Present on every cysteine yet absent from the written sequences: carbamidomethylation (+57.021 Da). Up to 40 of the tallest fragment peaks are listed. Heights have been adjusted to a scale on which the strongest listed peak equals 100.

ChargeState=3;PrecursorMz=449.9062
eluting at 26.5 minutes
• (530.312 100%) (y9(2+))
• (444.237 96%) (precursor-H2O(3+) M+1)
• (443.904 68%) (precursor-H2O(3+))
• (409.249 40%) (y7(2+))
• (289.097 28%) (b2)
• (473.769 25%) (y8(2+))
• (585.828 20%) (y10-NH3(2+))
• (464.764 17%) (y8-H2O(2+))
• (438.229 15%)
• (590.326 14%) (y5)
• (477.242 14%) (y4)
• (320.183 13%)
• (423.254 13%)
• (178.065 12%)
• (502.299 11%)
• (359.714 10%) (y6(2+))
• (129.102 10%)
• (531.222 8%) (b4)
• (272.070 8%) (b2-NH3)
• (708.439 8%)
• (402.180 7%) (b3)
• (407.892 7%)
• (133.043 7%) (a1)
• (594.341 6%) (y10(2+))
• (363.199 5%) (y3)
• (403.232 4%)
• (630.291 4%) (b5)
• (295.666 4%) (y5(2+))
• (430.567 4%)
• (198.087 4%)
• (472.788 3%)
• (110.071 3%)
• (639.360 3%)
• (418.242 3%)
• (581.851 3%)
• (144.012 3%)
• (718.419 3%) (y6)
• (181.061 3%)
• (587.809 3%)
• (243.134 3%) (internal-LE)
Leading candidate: CQLEVKLNTSR (almost certain)
PTMs: only the fixed ones; Matched intensity: 80%; Backbone bonds with an ion: 8 of 10; Precursor neutral mass: 1346.697 Da

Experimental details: Experimental condition: run type: standard. MS2 fragmentation method: HCD. The sample consists of synthetic peptides.